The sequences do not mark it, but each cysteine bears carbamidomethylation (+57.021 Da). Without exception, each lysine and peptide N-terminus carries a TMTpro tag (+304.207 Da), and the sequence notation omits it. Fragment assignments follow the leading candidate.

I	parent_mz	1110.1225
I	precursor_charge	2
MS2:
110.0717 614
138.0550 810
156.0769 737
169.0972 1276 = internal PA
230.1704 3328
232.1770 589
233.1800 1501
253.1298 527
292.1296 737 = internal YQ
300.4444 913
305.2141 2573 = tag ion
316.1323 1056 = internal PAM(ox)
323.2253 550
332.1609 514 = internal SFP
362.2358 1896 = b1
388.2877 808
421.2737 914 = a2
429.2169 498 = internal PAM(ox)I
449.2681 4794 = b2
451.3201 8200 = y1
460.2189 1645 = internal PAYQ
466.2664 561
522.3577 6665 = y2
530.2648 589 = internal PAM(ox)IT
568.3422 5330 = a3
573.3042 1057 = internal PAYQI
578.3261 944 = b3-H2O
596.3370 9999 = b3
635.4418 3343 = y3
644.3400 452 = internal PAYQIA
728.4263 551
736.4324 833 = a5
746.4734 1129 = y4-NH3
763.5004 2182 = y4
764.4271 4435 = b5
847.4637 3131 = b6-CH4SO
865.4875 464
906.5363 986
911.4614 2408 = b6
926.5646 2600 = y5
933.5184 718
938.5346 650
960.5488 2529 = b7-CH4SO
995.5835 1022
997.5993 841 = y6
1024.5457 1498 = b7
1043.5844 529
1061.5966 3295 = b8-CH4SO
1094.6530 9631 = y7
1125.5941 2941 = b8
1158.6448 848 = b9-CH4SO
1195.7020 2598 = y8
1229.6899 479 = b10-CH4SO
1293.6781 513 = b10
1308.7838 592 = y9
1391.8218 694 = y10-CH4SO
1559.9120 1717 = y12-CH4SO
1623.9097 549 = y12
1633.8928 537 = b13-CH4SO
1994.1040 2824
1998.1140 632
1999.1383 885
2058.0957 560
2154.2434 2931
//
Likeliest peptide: GSFPAM(ox)ITPAYQIAK
Confidence: 99%
Close rivals: -
Formula: C90[13C]14H165N19[15N]4O27S | Mass error: -0.6 ppm | Protein's organism: Homo sapiens | Order not shown by the fragments: P4-A5

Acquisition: Origin (species): Homo sapiens. The proteins were cleaved with trypsin. Spectra from Q Exactive HF-X. The peak lists were processed by MaxQuant, which moves fragments of known charge to their 1+ m/z.